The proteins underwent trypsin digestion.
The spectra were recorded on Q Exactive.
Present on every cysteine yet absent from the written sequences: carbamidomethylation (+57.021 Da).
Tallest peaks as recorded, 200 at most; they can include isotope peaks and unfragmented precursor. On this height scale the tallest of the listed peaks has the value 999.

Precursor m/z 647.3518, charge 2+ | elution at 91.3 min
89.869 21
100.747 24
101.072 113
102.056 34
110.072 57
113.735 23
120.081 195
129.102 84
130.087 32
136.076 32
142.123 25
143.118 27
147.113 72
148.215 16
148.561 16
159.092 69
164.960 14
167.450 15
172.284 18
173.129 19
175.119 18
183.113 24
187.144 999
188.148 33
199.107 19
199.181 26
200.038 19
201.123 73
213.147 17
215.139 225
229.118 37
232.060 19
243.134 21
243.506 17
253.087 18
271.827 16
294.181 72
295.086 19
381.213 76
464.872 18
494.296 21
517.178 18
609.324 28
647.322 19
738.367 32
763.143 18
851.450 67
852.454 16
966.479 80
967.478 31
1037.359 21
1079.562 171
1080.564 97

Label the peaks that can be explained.
147.113 → y1 +K
294.181 → y2 +F
381.213 → y3 +S
494.296 → y4 +L
609.324 → y5 +D
738.367 → y6 +E
851.450 → y7 +L
966.479 → y8 +D
1079.562 → y9 +L
215.139 → b2 +TI
129.102 → y1-H2O
130.087 → y1-NH3
187.144 → a2
173.129 → internal LS-CO
183.113 → internal LS-H2O
201.123 → internal LS
229.118 → internal LD
243.134 → internal LE
102.056 → immonium E
120.081 → immonium F
188.148 → a2 isotope
852.454 → y7 isotope
967.478 → y8 isotope
1080.564 → y9 isotope

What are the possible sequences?
TILDLEDLSFK (prob. 99%)

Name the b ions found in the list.
b2.

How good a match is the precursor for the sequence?
That is an error of +2.1 ppm, since the calculated m/z is 647.3505.

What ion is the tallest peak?
The identity of the m/z 187.144 peak is a2: the first 2 residues (TI), charge 1+, minus CO.